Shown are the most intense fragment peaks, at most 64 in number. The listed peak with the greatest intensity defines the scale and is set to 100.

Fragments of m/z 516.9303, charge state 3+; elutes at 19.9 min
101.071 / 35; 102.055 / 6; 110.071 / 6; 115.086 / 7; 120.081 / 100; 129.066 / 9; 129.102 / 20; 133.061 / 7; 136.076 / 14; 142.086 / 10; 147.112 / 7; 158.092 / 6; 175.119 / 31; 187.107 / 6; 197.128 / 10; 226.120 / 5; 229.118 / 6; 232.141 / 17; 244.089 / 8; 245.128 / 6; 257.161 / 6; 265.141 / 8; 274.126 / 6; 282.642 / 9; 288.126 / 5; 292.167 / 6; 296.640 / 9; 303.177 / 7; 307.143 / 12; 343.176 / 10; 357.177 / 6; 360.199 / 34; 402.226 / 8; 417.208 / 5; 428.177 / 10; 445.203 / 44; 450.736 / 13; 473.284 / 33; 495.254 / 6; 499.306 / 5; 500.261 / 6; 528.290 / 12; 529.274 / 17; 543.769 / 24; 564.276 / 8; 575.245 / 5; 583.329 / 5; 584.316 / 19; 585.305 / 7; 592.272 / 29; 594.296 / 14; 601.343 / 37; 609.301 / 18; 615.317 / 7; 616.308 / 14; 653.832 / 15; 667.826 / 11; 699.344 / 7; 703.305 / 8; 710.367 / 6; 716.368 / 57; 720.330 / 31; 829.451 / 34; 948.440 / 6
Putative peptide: K(+58.01)GSNFQLDQLQGR
Estimated probability: 70%
Identified fragments: 120.081 F immonium, 716.368 y6, 445.203 b4, 601.343 y5, 101.071 Q immonium, 829.451 y7, 360.199 y3, 473.284 y4, 175.119 y1, 720.330 b6, 592.272 b5, 584.316 y5-NH3, 232.141 y2, 428.177 b4-NH3, 343.176 y3-NH3, 296.640 b5^2+, 564.276 a5, 703.305 b6-NH3, 699.344 y6-NH3, 158.092 y1-NH3, 357.177 internal QLD, 229.118 internal LD, 948.440 b8, 288.126 b5-NH3^2+, 575.245 b5-NH3, 417.208 b7^2+, 226.120 b2-H2O

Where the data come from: Proteins were digested with trypsin. The experiment used Orbitrap Exploris 480 as its mass spectrometer.